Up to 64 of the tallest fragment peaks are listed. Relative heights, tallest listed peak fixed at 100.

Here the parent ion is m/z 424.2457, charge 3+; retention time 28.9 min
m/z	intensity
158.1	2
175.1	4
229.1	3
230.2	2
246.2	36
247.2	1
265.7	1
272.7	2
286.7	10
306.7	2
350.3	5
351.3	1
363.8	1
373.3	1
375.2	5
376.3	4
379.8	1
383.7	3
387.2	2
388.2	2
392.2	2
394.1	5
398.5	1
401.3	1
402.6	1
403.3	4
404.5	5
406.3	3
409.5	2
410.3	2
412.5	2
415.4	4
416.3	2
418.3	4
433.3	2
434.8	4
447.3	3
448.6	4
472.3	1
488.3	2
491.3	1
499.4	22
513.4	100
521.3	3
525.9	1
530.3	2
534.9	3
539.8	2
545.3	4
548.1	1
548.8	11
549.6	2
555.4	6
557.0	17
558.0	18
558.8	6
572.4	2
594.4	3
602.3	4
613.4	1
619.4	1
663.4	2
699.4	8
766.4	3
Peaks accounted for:
175.1 → y1
246.2 → y2
375.2 → y3
545.3 → y5
602.3 → y6
699.4 → y7
350.3 → y7^2
286.7 → b2^2
513.4 → b7^2
548.8 → b8^2
229.1 → y2-NH3
555.4 → b2-NH3
766.4 → b5-NH3
Peptide candidates:
- (tmt)-WRPGGIEAR 99%
Mods: a TMT 6/10/11-plex tag on the N-terminus | Formula: C54[13C]4H92N17[15N]O14 | Calculated monoisotopic mass: 1269.7145 Da | Error: +0.6 ppm | Backbone bonds with an ion: 6 of 8 | Protein match: Thyroid transcription factor 1-associated protein 26 (CCDC59, Q9P031) | Species: Homo sapiens | Observed mass: 1269.715 Da | Residues whose order the peaks leave open: W1-R2, G5-I6

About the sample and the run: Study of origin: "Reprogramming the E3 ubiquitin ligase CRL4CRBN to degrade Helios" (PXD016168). The origin of the sample is Homo sapiens. Sample details: run type: fraction series; strain: Jurkat; material: cells; health: T-cell acute lymphoblastic leukemia cell line; time: 4 hours; tmt channels: vehicle (DMSO) x3, ALV1 1 µM, ALV2 1 µM; fraction: 4. Digestion enzyme: trypsin. Measured on Orbitrap Fusion Lumos (CID). Fragments were measured at unit resolution, so match them within 0.5 m/z.